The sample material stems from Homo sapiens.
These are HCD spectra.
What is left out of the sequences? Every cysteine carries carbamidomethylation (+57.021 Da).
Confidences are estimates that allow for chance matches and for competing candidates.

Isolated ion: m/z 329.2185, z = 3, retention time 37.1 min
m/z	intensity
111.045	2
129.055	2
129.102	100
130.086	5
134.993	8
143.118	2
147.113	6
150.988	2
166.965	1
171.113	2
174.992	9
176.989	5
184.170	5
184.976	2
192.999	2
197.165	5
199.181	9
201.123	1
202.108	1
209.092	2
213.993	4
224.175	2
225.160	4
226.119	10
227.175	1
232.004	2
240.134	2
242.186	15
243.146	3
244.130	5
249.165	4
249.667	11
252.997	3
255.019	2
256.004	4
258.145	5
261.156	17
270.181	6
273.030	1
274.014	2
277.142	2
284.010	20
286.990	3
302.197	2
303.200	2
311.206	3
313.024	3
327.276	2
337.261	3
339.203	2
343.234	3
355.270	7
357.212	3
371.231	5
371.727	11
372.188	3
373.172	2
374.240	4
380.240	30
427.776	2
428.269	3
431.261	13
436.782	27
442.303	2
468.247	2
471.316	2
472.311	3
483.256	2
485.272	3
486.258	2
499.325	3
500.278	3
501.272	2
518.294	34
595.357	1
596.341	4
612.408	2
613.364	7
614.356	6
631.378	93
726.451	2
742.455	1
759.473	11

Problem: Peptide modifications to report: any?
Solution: No, nothing to report.

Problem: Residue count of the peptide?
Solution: It has 9 residues.

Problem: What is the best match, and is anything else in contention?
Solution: {"LIKLSGLNK": 0.99}

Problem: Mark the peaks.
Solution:
mz,ion
129.102,y1-H2O
130.086,y1-NH3
143.118,GL-CO internal
147.113,y1
171.113,GL internal
199.181,a2
201.123,LS internal
227.175,b2
240.134,LSG-H2O internal
242.186,IK internal
243.146,y2-H2O
244.130,y2-NH3
258.145,LSG internal
261.156,y2
327.276,a3
337.261,b3-H2O
355.270,b3
357.212,y3-NH3
371.231,y7-H2O++
371.727,y7-NH3++
372.188,SGLN internal
374.240,y3
380.240,y7++
427.776,y8-H2O++
428.269,y8-NH3++
431.261,y4
436.782,y8++
442.303,IKLS internal
500.278,y5-H2O
501.272,y5-NH3
518.294,y5
612.408,b6
613.364,y6-H2O
614.356,y6-NH3
631.378,y6
759.473,y7